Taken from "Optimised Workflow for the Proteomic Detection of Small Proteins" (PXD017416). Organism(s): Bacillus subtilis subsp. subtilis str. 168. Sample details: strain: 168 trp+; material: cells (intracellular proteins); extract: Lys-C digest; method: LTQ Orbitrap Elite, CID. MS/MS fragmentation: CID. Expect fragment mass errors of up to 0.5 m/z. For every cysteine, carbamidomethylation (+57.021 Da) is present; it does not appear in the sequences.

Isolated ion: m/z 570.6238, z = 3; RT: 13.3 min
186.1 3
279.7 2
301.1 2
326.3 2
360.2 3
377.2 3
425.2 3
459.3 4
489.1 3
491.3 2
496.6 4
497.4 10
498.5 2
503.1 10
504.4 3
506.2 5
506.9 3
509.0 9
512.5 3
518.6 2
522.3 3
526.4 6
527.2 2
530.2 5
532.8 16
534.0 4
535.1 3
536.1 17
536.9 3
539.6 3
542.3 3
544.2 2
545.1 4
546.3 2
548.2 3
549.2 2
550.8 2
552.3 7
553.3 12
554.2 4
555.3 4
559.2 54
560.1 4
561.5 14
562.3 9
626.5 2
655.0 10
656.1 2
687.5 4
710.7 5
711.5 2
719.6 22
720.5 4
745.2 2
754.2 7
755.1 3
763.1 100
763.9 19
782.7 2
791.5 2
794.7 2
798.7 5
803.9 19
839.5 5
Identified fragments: 360.2 [y(3) +GRK]; 459.3 [y(4) +V]; 687.5 [y(6) +EV]; 655.0 [y(11)^2]; 719.6 [y(12)^2 +E]; 763.1 [y(13)^2 +S]; 509.0 [y(13)^3]; 532.8 [y(14)^3 +A]; 186.1 [b(2) +NA]; 503.1 [b(9)-18^2 or y(13)-18^3]
Sequences that fit:
#1 NASENEHQIEVVGRK 99%
Formula: C70H116N24O26 | Precursor error: +0.2 ppm | Intensity explained: 37% | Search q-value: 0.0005 | Taxon: Bacillus subtilis | Neutral mass: 1708.850 Da | Termini: one end was not made by the enzyme | Residues the ladder does not order: N5-I9, E10-V11, G13-K15